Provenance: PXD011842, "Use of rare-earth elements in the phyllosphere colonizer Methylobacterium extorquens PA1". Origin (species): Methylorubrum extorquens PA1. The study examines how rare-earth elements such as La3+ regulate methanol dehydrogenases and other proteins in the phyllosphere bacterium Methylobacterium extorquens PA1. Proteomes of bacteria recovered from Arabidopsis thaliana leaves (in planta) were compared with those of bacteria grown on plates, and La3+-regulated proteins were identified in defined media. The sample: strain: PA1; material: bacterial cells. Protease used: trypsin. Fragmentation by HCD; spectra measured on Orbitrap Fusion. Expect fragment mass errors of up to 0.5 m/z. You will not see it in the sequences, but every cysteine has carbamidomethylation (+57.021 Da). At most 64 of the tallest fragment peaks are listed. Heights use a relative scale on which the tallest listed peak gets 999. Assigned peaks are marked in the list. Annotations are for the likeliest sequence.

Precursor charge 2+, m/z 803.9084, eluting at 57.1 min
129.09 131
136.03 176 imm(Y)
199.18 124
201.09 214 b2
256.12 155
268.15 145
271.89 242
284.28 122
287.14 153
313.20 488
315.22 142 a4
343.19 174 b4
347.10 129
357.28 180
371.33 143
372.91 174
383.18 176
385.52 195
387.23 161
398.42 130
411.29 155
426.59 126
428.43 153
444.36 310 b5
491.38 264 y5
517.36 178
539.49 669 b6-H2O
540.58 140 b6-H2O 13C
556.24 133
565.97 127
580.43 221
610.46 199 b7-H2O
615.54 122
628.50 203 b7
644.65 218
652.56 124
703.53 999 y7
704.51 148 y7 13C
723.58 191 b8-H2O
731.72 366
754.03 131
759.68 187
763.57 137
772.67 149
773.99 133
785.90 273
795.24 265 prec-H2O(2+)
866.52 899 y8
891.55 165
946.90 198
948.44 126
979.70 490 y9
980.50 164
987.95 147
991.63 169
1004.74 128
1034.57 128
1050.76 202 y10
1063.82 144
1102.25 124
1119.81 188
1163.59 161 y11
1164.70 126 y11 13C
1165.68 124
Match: AEAATLALYPDGSATR (very strong, 99%)
Mods: none
Chemical formula: C69H111N19O25
Calculated monoisotopic mass: 1605.7999 Da
Matched intensity: 44%
Cleavages seen: 8 of 15
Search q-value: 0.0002